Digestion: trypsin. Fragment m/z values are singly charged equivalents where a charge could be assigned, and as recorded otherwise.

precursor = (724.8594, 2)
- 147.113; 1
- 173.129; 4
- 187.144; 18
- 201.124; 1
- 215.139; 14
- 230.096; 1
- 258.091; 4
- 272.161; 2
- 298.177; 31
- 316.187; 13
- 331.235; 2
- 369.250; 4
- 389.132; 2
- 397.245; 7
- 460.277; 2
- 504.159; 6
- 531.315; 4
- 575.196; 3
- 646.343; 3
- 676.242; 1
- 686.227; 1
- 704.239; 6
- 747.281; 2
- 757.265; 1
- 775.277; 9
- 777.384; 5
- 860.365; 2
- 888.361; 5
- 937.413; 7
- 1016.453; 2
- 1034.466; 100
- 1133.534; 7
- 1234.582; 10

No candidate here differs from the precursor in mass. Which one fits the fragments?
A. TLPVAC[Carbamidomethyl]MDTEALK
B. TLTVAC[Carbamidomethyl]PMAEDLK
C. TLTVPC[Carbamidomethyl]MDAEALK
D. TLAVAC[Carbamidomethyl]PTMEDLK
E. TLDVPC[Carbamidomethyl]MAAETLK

C

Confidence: confident
Interpreted peaks: {"y1": 147.113, "internal-TV-CO": 173.129, "a2": 187.144, "internal-TV": 201.124, "b2": 215.139, "internal-PC[Carbamidomethyl]-CO": 230.096, "internal-PC[Carbamidomethyl]": 258.091, "b3-H2O": 298.177, "b3": 316.187, "y3": 331.235, "internal-PC[Carbamidomethyl]M": 389.132, "b4-H2O": 397.245, "y4": 460.277, "internal-PC[Carbamidomethyl]MD": 504.159, "y5": 531.315, "internal-PC[Carbamidomethyl]MDA": 575.196, "y6": 646.343, "internal-PC[Carbamidomethyl]MDAE": 704.239, "y7": 777.384, "y8": 937.413, "y9-H2O": 1016.453, "y9": 1034.466, "y10": 1133.534, "y11": 1234.582}